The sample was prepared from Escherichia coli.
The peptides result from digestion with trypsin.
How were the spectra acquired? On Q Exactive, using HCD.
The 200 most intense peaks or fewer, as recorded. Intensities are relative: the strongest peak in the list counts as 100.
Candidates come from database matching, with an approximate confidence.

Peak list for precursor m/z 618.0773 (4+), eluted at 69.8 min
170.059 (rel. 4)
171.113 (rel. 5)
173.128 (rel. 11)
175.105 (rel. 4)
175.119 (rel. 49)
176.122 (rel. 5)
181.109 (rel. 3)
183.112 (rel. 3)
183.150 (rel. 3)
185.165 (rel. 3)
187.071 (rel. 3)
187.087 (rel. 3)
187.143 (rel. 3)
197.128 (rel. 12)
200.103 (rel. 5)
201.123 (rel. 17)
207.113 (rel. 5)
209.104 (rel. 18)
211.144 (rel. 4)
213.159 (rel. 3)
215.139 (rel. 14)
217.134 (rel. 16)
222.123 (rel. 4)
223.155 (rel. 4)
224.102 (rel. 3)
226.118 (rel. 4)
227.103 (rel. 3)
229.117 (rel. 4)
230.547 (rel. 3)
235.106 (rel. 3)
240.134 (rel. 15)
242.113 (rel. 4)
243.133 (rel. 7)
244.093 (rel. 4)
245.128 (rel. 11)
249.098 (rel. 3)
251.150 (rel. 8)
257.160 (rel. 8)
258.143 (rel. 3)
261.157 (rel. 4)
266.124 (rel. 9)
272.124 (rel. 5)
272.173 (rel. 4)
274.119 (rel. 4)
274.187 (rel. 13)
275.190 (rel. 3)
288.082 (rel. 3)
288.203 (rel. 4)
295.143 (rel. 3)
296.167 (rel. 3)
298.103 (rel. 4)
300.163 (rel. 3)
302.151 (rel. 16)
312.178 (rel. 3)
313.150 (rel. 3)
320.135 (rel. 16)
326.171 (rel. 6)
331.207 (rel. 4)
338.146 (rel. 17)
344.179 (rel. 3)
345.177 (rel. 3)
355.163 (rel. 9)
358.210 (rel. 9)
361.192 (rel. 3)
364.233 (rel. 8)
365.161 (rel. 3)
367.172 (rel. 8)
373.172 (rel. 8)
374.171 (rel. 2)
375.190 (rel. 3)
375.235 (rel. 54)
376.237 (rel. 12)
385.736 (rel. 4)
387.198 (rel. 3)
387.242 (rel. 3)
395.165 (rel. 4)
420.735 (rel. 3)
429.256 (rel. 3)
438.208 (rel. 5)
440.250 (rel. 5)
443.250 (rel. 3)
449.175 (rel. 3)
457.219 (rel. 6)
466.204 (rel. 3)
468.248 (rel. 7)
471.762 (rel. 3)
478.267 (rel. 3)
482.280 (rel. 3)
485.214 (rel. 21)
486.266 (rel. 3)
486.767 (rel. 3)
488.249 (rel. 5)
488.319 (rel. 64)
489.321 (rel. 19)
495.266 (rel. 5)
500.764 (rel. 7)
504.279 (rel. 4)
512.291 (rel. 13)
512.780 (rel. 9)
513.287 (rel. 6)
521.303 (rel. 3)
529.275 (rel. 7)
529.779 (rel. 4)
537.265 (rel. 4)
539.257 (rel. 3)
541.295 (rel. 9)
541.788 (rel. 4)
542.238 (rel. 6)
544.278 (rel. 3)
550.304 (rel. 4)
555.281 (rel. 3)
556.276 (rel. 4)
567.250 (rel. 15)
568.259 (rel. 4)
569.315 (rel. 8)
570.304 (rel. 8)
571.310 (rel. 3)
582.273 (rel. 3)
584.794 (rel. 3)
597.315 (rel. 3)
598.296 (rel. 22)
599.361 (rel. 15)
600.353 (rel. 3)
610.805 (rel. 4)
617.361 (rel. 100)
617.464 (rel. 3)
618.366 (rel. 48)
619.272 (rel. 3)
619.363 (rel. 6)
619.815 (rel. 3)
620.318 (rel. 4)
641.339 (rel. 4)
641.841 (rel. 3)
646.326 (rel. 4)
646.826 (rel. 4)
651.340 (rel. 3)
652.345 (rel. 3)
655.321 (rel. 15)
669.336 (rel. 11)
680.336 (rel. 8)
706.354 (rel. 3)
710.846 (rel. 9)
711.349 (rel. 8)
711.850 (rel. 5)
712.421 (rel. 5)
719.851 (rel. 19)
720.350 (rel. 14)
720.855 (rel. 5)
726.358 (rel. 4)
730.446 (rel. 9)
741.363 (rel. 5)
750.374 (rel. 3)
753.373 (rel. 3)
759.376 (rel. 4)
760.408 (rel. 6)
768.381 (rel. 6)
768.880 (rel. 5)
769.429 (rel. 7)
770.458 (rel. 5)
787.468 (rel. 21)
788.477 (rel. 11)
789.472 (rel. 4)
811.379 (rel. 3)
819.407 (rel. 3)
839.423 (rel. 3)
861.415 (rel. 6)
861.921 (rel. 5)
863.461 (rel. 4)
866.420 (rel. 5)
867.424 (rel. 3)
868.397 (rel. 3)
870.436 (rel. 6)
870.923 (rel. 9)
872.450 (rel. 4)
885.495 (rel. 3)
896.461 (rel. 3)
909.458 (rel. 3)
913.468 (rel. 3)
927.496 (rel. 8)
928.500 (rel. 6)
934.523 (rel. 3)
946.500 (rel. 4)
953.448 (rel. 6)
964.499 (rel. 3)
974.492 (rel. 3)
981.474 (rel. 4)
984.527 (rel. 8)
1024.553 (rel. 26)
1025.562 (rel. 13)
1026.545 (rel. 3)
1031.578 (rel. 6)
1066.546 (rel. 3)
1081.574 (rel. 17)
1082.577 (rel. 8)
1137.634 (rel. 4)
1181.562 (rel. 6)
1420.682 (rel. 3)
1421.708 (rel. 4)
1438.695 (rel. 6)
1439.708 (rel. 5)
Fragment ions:
  175.119 y1+
  176.122 y1+ isotope
  187.087 b3++
  240.134 b2-H2O+
  257.160 y2-NH3+
  258.143 b2+
  274.187 y2+
  275.190 y2+ isotope
  302.151 int. PFG
  320.135 int. HAE-H2O
  326.171 int. EIT-H2O
  338.146 int. HAE
  344.179 int. EIT
  345.177 a3+
  355.163 b3-H2O+
  358.210 y3-NH3+
  367.172 int. TQH
  373.172 b3+
  374.171 int. EPF
  375.235 y3+
  376.237 y3+ isotope
  438.208 int. TQHA
  443.250 int. EITV
  466.204 int. QHAE
  468.248 b4-H2O+
  488.249 int. SWIT
  488.319 y4+
  489.321 y4+ isotope
  529.275 int. WITQ
  544.278 int. PFGIE
  555.281 b5-H2O+
  610.805 b10-H2O++
  619.815 b10++
  620.318 b10++ isotope
  646.326 b11-H2O++
  646.826 b11-H2O++ isotope
  710.846 b12-H2O++
  711.349 b12-H2O++ isotope
  711.850 b12-H2O++ 2nd isotope
  719.851 b12++
  720.350 b12++ isotope
  720.855 b12++ 2nd isotope
  730.446 y6+
  741.363 b6-H2O+
  768.381 b13++
  768.880 b13++ isotope
  787.468 y7+
  788.477 y7+ isotope
  861.415 b15-H2O++
  861.921 b15-H2O++ isotope
  872.450 b7+
  1420.682 b12-H2O+
  1438.695 b12+
  1439.708 b12+ isotope
Best match: EKDLSWITQHAEPFGIEITVR
Probability correct: 99%
Could also be: nothing close
Molecular formula: C112H173N29O34
Intensity explained: 36%
Bonds covered: 12 of 20
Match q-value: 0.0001
Species: Escherichia coli
Precursor neutral mass: 2468.280 Da
Stretches of unproven order: E1-K2, L4-I7, T8-H10, A11-E12, I16-E17